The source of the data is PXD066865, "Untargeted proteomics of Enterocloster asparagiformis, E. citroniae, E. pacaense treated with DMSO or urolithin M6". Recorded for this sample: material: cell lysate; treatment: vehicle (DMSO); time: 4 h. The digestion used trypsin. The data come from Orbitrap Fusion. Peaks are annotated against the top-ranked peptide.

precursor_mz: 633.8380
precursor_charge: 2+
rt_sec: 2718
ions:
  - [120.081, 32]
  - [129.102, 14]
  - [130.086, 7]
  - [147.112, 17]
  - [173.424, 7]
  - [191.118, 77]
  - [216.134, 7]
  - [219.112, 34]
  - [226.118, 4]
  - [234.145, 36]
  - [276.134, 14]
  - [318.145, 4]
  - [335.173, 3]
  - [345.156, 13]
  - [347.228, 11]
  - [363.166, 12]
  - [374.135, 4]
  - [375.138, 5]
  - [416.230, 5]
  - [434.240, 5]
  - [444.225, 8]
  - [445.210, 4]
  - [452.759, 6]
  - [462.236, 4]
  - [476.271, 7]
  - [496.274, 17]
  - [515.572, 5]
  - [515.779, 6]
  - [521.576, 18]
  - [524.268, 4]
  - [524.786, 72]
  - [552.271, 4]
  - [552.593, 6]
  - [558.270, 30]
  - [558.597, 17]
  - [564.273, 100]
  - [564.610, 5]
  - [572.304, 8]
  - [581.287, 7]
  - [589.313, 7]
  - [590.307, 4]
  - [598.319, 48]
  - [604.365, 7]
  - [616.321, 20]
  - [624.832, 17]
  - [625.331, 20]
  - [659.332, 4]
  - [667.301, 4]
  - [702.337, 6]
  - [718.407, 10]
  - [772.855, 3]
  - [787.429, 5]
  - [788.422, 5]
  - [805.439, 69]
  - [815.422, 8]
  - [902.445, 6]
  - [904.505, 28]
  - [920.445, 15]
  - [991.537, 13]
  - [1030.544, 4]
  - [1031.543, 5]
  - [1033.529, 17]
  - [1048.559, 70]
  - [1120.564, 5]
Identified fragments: 147.11: y(1) +K, 234.15: y(2) +S, 347.23: y(3) +I, 476.27: y(4) +E, 604.37: y(5) +K, 718.41: y(6) +N, 805.44: y(7) +S, 904.51: y(8) +V, 452.76: y(8)^2+, 991.54: y(9) +S, 496.27: y(9)^2+, 1048.56: y(10) +G, 524.79: y(10)^2+, 598.32: y(11)^2+ +F, 219.11: b(2) +AF, 276.13: b(3) +G, 363.17: b(4) +S, 462.24: b(5) +V, 920.45: b(9), 1033.53: b(10) +I, 1120.56: b(11) +S, 129.10: y(1)-H2O, 130.09: y(1)-NH3, 216.13: y(2)-H2O, 787.43: y(7)-H2O, 1030.54: y(10)-H2O, 1031.54: y(10)-NH3, 515.78: y(10)-H2O^2+, 589.31: y(11)-H2O^2+, 345.16: b(4)-H2O, 444.23: b(5)-H2O, 552.27: b(11)-NH3^2+, 191.12: a(2), 335.17: a(4), 434.24: a(5), 624.83: precursor-H2O^2+, 120.08: imm(F), 625.33: precursor-H2O^2+ isotope
Ranked matches:
* AFGSVSNKEISK (confidence 0.99)
PTMs: none; Elemental formula: C55H91N15O19; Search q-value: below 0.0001; Precursor neutral mass: 1265.661 Da